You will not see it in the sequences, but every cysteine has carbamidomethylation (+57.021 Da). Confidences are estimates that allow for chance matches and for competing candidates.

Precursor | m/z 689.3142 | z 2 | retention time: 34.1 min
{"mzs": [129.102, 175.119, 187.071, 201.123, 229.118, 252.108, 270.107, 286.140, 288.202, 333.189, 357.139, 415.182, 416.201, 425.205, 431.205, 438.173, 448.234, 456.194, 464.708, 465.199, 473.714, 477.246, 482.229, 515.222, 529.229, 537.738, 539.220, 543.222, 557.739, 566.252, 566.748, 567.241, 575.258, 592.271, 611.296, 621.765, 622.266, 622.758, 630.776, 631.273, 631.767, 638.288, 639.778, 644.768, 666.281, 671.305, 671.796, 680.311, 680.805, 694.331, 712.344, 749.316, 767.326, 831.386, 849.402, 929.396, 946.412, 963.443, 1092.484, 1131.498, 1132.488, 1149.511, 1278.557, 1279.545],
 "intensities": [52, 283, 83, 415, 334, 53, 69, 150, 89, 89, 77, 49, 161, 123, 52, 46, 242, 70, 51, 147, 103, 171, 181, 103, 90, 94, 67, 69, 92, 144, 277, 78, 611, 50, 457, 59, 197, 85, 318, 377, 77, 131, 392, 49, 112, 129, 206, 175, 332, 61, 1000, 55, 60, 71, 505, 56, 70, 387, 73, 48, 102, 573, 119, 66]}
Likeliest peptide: VEGENHTYCIR [firm, 99%]
Formula: C57H88N18O20S; Calculated mass: 1376.6143 Da; Mass error: -0.3 ppm; Intensity explained: 81%; Cleavages seen: 10 of 10; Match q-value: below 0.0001; Source protein: Filamin-A (FLNA, P21333); Species: Homo sapiens
Peak labels: 712.344 (y5) | 575.258 (y9^2) | 1149.511 (y9) | 849.402 (y6) | 611.296 (y4) | 201.123 (a2) | 639.778 (y10^2) | 963.443 (y7) | 631.273 (y10-NH3^2) | 229.118 (b2) | 680.805 (precursor-NH3^2) | 630.776 (y10-H2O^2) | 175.119 (y1) | 566.748 (y9-NH3^2) | 448.234 (y3) | 482.229 (y7^2) | 680.311 (precursor-H2O^2) | 416.201 (y6-H2O^2) | 286.140 (b3) | 566.252 (y9-H2O^2) | 638.288 (a6) | 425.205 (y6^2) | 1278.557 (y10) | 666.281 (b6) | 473.714 (y7-NH3^2) | 1132.488 (y9-NH3) | 537.738 (y8-H2O^2) | 529.229 (b5) | 288.202 (y2) | 187.071 (int(EG)) | 1092.484 (y8) | 831.386 (y6-H2O) | 946.412 (y7-NH3) | 694.331 (y5-H2O) | 767.326 (b7) | 749.316 (b7-H2O) | 252.108 (int(NH)) | 431.205 (y3-NH3) | 415.182 (b4) | 1131.498 (y9-H2O) | 438.173 (int(GENH))

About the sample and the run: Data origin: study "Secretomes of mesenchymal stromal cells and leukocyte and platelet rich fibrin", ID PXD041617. organism=Homo sapiens. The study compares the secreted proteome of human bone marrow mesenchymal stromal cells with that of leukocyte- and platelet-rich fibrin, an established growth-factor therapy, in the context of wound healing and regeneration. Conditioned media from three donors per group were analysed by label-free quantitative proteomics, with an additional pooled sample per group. Experimental condition: material: L-PRF conditioned medium; extract: conditioned medium, 3 kDa ultrafiltration. The protease here was trypsin. Which instrument and fragmentation? LTQ Orbitrap Elite and HCD.